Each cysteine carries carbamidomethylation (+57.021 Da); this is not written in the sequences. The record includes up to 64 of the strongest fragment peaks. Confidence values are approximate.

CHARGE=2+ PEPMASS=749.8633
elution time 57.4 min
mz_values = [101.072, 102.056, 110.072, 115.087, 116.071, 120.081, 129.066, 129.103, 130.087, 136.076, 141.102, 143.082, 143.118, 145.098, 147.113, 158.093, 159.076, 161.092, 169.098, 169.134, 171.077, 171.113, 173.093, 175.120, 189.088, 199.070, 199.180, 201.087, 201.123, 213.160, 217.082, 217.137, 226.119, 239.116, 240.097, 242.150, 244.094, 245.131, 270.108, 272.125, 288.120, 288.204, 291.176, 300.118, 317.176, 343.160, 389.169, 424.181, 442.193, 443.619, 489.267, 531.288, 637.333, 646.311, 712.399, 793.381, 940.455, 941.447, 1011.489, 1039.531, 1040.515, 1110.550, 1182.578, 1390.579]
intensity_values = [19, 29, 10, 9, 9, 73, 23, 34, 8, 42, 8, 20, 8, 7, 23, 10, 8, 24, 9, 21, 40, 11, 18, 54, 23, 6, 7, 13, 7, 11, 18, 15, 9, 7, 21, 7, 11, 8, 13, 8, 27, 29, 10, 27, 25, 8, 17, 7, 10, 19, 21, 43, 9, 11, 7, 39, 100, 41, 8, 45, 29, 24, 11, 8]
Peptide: TSEAAVFFDNELR
Confidence: 99%
Monoisotopic mass: 1497.7100 Da; Bonds covered: 9 of 12; Source protein: Peptidase M16C associated domain-containing protein (HMPREF9195_02076, A0AA87TE74)
Explained peaks:
mz,ion
940.455,y(7)+
120.081,imm. F
175.120,y(1)+
1039.531,y(8)+
531.288,y(4)+
171.077,b(2)-H2O+
793.381,y(6)+
102.056,imm. E
288.204,y(2)+
300.118,b(3)-H2O+
288.120,SEA internal
1110.550,y(9)+
161.092,a(2)+
189.088,b(2)+
143.082,AA internal
173.093,EA-CO internal
217.082,SE internal
389.169,b(4)+
201.087,EA internal
270.108,SEA-H2O internal
646.311,y(5)+
244.094,NE internal
171.113,AV internal
158.093,y(1)-NH3+
442.193,b(5)-H2O+
115.087,AA-CO internal
272.125,EAA internal
143.118,AV-CO internal
242.150,AAV internal
199.070,SE-H2O internal

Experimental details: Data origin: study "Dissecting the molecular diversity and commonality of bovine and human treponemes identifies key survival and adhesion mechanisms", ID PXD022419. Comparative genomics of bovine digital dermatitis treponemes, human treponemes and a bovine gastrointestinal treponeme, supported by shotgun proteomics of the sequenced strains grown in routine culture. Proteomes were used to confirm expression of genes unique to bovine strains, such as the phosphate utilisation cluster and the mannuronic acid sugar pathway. Experimental condition: material: cell pellet. Digested with trypsin. What were the spectra measured on? Q Exactive.